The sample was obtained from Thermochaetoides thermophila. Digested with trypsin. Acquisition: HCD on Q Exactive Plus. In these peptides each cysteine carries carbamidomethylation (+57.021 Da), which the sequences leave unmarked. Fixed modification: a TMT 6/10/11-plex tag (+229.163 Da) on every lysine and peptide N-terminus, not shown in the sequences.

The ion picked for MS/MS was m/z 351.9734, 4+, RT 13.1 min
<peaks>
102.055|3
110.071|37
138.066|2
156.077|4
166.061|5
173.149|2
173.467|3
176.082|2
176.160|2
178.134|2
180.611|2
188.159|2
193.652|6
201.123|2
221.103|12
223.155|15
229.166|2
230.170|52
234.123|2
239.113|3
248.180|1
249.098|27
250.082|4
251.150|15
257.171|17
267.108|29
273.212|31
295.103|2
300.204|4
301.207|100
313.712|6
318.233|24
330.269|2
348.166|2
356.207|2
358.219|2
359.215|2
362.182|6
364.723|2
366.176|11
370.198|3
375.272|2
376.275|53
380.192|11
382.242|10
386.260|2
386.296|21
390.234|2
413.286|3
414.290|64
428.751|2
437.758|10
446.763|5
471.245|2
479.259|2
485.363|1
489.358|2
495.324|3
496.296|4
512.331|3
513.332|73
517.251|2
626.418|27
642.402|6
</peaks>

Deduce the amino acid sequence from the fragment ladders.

Precursor record: m/z 351.9734 | charge 4+ | neutral mass 1403.864 Da.

y fragments, read from the C-terminus, starting with one water and one proton (19.018):
y1 376.275: +357.257 = K(+229.16)
y2 513.332: +137.057 = H
y3 626.418: +113.086 = L/I
Delta mass, final y ion to intact peptide (MH+): 778.45 = unidentified residues

b series (read from the N-terminus; start 1.007, a proton):
b1 301.207: +300.200 = A with the terminal +229.16
b2 414.290: +113.083 = L/I
b4 642.402: +228.112 = a gap (could be D + L/I, or E + V, or M + P, in either order)

Across the two ladders, b 642.402 to the complement of y 626.418: 137.06 = H

These steps get as far as AL[228.112 Da]HLHK, leaving the gaps open. I and L are not distinguished.

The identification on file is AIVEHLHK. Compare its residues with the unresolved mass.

- VE: calculated 228.111, observed 228.112
Total: 1403.865 Da calculated, 1403.864 Da from the precursor.

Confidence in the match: 0.99
Ion assignments:
376.275 y1
513.332 y2
257.171 y2++
626.418 y3
313.712 y3++
382.242 y4++
446.763 y5++
496.296 y6++
301.207 b1
414.290 b2
642.402 b4
390.234 b5++
495.324 y2-H2O
437.758 y5-H2O++
273.212 a1
386.296 a2
485.363 a3
223.155 int. HL-CO
239.113 int. EH-CO
249.098 int. EH-H2O
251.150 int. HL
267.108 int. EH
348.166 int. VEH-H2O
362.182 int. EHL-H2O
366.176 int. VEH
380.192 int. EHL
479.259 int. IVEH
517.251 int. EHLH
102.055 immonium E
110.071 immonium H
230.170 intact tag